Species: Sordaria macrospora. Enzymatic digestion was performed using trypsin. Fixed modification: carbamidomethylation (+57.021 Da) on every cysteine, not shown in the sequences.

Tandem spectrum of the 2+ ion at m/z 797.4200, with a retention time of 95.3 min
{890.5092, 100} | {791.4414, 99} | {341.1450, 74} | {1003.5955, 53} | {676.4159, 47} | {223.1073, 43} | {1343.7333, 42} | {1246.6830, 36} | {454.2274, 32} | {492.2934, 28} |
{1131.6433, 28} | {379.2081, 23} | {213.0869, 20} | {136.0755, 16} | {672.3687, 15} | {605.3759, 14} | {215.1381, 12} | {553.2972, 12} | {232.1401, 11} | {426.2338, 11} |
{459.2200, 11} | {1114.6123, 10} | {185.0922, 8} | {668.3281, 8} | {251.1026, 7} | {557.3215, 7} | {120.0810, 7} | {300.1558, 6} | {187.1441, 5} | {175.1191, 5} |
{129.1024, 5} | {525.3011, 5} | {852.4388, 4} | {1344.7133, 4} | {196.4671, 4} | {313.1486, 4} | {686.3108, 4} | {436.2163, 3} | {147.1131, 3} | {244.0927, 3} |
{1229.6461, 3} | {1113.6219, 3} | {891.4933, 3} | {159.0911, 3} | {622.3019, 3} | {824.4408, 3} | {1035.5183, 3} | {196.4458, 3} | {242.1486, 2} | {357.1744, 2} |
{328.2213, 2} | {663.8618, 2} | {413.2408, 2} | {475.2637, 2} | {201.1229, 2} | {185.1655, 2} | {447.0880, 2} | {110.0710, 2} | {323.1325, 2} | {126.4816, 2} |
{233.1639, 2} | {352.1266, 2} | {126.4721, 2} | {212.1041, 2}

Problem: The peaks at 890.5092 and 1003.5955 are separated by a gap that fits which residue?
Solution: The gap amounts to 113.0863; the matching residue is leucine or isoleucine (L/I) at residue mass 113.0841.

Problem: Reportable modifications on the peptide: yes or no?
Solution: None.

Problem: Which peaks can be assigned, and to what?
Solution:
y1 +R	175.1191
y2 +G	232.1401
y3 +F	379.2081
y4 +I	492.2934
y5 +I	605.3759
y6 +A	676.4159
y7 +D	791.4414
y8 +V	890.5092
y9 +L	1003.5955
y10 +Q	1131.6433
y11 +D	1246.6830
y12 +P	1343.7333
y12^2+	672.3687
b2 +SY	251.1026
y4-NH3	475.2637
y10-H2O^2+	557.3215
y11-NH3	1229.6461
y12-NH3^2+	663.8618
b6-H2O	686.3108
a2	223.1073
internal PD-CO	185.0922
internal PD	213.0869
internal QL	242.1486
internal DQ	244.0927
internal DAI	300.1558
internal PDQ	341.1450
internal DQL	357.1744
internal DAII	413.2408
internal PDQL	454.2274
internal PDQLV	553.2972
internal PDQLVD	668.3281
F immonium	120.0810
Y immonium	136.0755

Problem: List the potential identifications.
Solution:
#1 SYPDQLVDAIIFGR, probability 0.99

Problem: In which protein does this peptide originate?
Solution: N-acetyltransferase domain-containing protein (SMACR_06064, A0A8S8ZG32), residues 213 to 226.

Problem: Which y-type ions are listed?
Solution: y1, y2, y3, y4, y5, y6, y7, y8, y9, y10, y11 and y12.

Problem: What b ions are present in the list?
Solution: b2.

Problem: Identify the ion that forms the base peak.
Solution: The ion observed at m/z 890.5092 is y8. It represents the last 8 residues (VDAIIFGR), charge 1+.